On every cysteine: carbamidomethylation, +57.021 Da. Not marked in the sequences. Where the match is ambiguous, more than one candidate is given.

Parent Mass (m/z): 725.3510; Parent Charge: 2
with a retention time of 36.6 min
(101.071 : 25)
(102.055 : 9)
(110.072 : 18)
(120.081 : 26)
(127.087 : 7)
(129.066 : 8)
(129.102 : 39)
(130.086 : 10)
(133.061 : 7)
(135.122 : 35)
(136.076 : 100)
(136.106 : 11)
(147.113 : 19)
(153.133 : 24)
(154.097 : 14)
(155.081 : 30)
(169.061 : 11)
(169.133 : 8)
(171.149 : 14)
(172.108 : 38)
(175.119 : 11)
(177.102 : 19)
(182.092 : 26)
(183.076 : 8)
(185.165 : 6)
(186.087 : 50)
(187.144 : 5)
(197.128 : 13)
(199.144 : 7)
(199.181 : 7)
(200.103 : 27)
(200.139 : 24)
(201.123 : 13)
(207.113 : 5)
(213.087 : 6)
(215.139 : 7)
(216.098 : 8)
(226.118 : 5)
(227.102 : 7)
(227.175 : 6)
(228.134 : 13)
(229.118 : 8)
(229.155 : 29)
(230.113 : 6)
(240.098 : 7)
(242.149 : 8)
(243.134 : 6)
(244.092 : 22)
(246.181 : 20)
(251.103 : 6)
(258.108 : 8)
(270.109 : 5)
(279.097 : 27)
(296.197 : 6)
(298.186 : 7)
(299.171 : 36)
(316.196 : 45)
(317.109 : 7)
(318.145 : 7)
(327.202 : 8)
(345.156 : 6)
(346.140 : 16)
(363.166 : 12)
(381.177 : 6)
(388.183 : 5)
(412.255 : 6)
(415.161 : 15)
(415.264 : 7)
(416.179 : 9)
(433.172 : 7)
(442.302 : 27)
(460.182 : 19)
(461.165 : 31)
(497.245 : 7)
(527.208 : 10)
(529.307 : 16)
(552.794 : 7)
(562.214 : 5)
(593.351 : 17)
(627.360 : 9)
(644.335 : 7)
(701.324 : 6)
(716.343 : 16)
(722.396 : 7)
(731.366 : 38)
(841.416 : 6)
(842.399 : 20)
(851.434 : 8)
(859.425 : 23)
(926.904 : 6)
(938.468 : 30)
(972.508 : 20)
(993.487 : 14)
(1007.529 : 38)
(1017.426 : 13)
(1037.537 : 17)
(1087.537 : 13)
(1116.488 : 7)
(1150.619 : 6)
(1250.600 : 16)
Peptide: QAYDLQSDNVYK[Label:13C(6)]
Estimated probability: 99%
Modified residues: a heavy SILAC label on K12 | Molecular formula: C57[13C]6H94N16O23 | Monoisotopic mass: 1448.6879 Da | Mass error: -0.3 ppm | Matched intensity: 49% | Source protein: Nebulin (Neb, A0A571BF58) | Species: Mus musculus
Ion assignments: a1 101.071 | y1-H2O 135.122 | Y immonium 136.076 | y1-NH3 136.106 | y1 153.133 | a2 172.108 | b2-H2O 182.092 | b2-NH3 183.076 | b2 200.103 | internal DL-CO 201.123 | internal QS 216.098 | internal DL 229.118 | internal LQ 242.149 | internal YD-CO 251.103 | internal YD 279.097 | y2-H2O 298.186 | y2-NH3 299.171 | y2 316.196 | internal SDN 317.109 | b3-H2O 345.156 | b3-NH3 346.140 | b3 363.166 | y3 415.264 | internal SDNV 416.179 | b4-H2O 460.182 | b4-NH3 461.165 | y4 529.307 | y5 644.335 | b6-H2O 701.324 | parent-H2O++ 716.343 | y6 731.366 | y7-H2O 841.416 | y7-NH3 842.399 | y7 859.425 | y8 972.508 | b9-H2O 1017.426 | y9 1087.537 | b10-H2O 1116.488 | y10 1250.600

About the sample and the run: Derived from Mus musculus. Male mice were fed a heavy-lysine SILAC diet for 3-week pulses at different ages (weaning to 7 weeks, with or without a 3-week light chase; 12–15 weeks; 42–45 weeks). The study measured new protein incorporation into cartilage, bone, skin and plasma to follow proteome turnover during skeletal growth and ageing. Sample details: treatment: pulsed SILAC heavy lysine diet. Protease: trypsin. Note that fragmentation was by HCD.